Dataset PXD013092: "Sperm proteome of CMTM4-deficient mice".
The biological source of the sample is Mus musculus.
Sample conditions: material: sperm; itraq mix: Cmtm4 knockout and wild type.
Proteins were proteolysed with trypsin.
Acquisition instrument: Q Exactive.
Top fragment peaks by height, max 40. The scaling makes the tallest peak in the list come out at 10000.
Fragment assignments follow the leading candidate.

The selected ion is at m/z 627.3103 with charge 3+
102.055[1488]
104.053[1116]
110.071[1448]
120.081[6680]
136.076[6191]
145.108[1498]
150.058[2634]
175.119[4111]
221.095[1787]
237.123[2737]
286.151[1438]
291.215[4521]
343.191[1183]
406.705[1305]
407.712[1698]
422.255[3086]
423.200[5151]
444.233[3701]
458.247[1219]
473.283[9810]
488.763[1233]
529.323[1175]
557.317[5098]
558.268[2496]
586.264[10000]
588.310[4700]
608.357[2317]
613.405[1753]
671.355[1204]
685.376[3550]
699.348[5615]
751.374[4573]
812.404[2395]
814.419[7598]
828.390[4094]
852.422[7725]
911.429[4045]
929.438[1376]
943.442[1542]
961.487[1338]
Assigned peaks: y1 +R 175.119; y4 +GIQ 473.283; y5 +D 588.310; y6 +Y 751.374; y7 +T 852.422; b2 +(+144.10)-YD 423.200; b3 +Y 586.264; b4 +I 699.348; b5 +E 828.390; b6 +T 929.438; y2-NH3 286.151; b6-H2O 911.429; a3 558.268; a4 671.355; Imm-E 102.055; Imm-Y 136.076; cleaved tag 145.108
Peptide call: (+144.10)-YDYIETVTYDGIQR
Confidence in the match: 99%
PTMs: an iTRAQ 4-plex tag on the N-terminus
Bond coverage: 10 of 13
Measured neutral mass: 1878.909 Da
Stretches of unproven order: Y1-D2, G11-Q13